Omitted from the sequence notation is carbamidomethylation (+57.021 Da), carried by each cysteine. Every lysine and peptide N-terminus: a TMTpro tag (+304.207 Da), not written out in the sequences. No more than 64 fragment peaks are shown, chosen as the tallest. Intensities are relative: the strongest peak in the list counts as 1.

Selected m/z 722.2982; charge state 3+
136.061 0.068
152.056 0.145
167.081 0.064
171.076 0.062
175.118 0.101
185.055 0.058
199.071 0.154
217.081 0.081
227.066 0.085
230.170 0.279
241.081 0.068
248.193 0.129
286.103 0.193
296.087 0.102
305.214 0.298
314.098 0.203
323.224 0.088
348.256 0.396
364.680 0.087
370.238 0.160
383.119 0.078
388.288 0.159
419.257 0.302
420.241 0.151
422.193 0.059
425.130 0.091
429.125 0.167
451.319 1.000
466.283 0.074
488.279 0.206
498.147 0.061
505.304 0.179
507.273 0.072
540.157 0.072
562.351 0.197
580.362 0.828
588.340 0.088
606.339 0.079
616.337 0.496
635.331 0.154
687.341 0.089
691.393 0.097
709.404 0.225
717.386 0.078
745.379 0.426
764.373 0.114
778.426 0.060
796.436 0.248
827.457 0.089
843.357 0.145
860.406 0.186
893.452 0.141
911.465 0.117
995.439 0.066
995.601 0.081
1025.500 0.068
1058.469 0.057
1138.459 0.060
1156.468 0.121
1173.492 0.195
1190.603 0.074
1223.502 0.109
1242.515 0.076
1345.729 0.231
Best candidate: NS(ph)QEDS(ph)EDSEEK (high, 95%)
PTMs: phosphorylation on S2 and phosphorylation on S6; Calculated monoisotopic mass: 2163.8743 Da; Precursor error: -0.7 ppm; Intensity explained: 50%; Cleavages seen: 7 of 11; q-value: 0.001; From protein: Nuclear ubiquitous casein and cyclin-dependent kinase substrate 1 (Nucks1, Q80XU3); Protein's organism: Mus musculus; Order taken from the database: S2-E4, D5-E7
Peak annotations: int. SE-18 (199.071), int. SE (217.081), intact tag (305.214), b1 (419.257), y1 (451.319), b2-98 (488.279), y2-18 (562.351), y2 (580.362), b3-98 (616.337), y3-18 (691.393), y3 (709.404), b4-98 (745.379), y4-18 (778.426), y4 (796.436), b4 (843.357), b5-98 (860.406), y5-18 (893.452), y5 (911.465)

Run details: The sample was obtained from Mus musculus. Conditions of this sample: material: chondrocytes; extract: phosphopeptide enriched (Fe-NTA); fraction: 09. Proteins were digested with trypsin. Measured on Orbitrap Fusion Lumos.